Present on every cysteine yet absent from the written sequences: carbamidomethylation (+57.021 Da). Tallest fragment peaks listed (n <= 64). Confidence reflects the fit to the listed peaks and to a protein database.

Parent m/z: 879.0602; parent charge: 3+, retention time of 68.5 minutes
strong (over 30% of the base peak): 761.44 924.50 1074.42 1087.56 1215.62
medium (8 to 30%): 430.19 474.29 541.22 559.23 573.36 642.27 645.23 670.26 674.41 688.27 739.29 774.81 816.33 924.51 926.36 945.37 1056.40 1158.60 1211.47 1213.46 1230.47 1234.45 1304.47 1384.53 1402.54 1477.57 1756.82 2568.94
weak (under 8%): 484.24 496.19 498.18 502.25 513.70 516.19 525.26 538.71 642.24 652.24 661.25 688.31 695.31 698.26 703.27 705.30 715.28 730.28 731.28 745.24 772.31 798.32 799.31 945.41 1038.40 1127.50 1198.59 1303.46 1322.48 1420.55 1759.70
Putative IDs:
1. SSGPTEEQEECSVGAYYSTVDVIK: confident
Formula: C111H171N27O45S
Calculated mass: 2634.1643 Da
Explained intensity: 68%
Cleavages seen: 15 of 23
Protein match: ferroxidase (cp, A0A6P6J1W4)
Neutral mass: 2634.159 Da
Interpreted peaks:
| m/z | ion |
|---|---|
| 474.29 | y4 |
| 573.36 | y5 |
| 674.41 | y6 |
| 761.44 | y7 |
| 924.50 | y8 |
| 1087.56 | y9 |
| 1158.60 | y10 |
| 1215.62 | y11 |
| 430.19 | b5 |
| 559.23 | b6 |
| 688.27 | b7 |
| 816.33 | b8 |
| 945.37 | b9 |
| 1074.42 | b10 |
| 1234.45 | b11 |
| 1420.55 | b13 |
| 1477.57 | b14 |
| 1198.59 | y11-NH3 |
| 541.22 | b6-H2O |
| 670.26 | b7-H2O |
| 798.32 | b8-H2O |
| 1056.40 | b10-H2O |
| 1303.46 | b12-H2O |
| 1402.54 | b13-H2O |
| 516.19 | internal EEQE |

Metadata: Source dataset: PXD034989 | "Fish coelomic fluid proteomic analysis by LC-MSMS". Whole fluids stacked on NuPAGE gel and in-gel trypsin digested; HPLC fractions digested in solution. nanoLC on Aurora C18 column with 120 min (fluids) or 40 min (fractions) gradient, timsTOF Pro PASEF DDA. Digestion of the proteins employed trypsin. MS instrument: timsTOF Pro.